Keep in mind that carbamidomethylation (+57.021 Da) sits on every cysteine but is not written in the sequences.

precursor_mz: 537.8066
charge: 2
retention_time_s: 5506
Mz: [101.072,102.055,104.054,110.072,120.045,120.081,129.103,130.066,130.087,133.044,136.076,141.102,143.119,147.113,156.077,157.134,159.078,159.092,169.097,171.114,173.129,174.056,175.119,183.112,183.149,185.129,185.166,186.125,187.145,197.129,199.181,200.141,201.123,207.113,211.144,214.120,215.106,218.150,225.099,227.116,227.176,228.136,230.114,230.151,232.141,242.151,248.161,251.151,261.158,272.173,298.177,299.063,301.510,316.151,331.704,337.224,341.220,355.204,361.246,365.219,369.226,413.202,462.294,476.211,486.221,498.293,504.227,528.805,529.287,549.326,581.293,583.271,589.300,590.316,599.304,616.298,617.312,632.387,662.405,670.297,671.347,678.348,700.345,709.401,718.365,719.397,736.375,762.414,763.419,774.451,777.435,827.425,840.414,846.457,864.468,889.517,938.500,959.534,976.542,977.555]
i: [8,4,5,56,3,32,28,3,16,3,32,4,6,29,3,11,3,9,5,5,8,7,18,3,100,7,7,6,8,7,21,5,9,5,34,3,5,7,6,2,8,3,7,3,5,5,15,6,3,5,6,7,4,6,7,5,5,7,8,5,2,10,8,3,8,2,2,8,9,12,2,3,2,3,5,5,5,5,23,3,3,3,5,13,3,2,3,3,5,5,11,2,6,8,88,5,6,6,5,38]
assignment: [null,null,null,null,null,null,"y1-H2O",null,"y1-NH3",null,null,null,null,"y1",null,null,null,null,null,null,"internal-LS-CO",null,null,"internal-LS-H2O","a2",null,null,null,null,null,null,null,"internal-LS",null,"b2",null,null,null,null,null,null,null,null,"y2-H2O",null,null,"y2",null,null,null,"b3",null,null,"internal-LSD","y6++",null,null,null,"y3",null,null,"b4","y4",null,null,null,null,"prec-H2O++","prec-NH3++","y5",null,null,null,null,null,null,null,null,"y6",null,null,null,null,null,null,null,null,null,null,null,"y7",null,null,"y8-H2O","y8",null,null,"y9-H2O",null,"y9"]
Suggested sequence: PLSDISTLTK (prob. 0.99)
Chemical formula: C47H83N11O17
Monoisotopic mass: 1073.5968 Da
Error: +1.7 ppm
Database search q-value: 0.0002
Protein: V-type proton ATPase catalytic subunit A (ATP6V1A, Q90647)
Residues: 105-114
Organism: Gallus gallus
Order taken from the database: none

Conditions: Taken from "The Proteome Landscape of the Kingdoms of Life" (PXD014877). Experimental condition: organism: Gallus gallus; fraction: high-pH fraction 7. The digestion used trypsin. Instrument used: Q Exactive. Fragmentation used: HCD.